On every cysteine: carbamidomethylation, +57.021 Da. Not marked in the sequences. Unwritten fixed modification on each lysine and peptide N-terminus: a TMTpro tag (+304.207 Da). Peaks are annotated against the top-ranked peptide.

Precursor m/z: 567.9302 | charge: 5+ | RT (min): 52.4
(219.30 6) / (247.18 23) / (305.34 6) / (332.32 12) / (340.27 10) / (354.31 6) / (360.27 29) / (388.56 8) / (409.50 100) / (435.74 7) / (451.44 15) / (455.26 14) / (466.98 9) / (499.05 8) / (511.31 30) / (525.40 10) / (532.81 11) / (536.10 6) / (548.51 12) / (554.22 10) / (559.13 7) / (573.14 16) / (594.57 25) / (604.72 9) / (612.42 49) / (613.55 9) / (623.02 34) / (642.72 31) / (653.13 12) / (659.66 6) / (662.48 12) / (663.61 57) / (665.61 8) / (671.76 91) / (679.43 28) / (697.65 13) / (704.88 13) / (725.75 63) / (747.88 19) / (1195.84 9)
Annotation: 451.44 = y1; 548.51 = y2; 409.50 = y4++; 466.98 = y5++; 573.14 = y7++; 747.88 = y10++; 499.05 = y10+++; 532.81 = y11+++; 604.72 = y13+++; 642.72 = y15+++; 704.88 = y17+++; 525.40 = b2; 612.42 = b3; 671.76 = y16+++ or b11++; 613.55 = b3 iso1
Ranked matches: {"GYSLVSGGTDTHLVLVDLRPK": "99%"}
Formula: C115[13C]14H213N29[15N]4O37
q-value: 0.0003
Protein: Serine hydroxymethyltransferase, mitochondrial (Shmt2, Q9CZN7)
Position in protein: 369-389

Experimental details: Sample organism: Mus musculus. The study compares seven quantitative proteomics strategies (label-free DDA, BoxCar, DIA, and several TMTpro methods including MS2, SPS-MS3, real-time search and complementary ion quantification) on cerebellum from wild type and Fmr1 knockout mice, a model of Fragile X Syndrome. Four biological replicates per genotype, each pooled from three mice, were prepared. In TMT runs all samples of both genotypes are multiplexed in one run. Cryopulverized cerebellum lysed by sonication, DTT/CAA, SP3 cleanup and on-bead Trypsin/LysC digestion; TMTpro labeling and high pH reverse phase fractionation; EASY-nLC 1200, 50 cm EASY-Spray column, Orbitrap Eclipse with MS2, SPS-MS3 or RTS-MS3 acquisition. Sample details: material: cerebellum; tmt mix: wild type and Fmr1 knockout. Cleaved with trypsin. Instrument: Orbitrap Eclipse; fragmentation: HCD. Fragment m/z values are accurate only to about 0.5.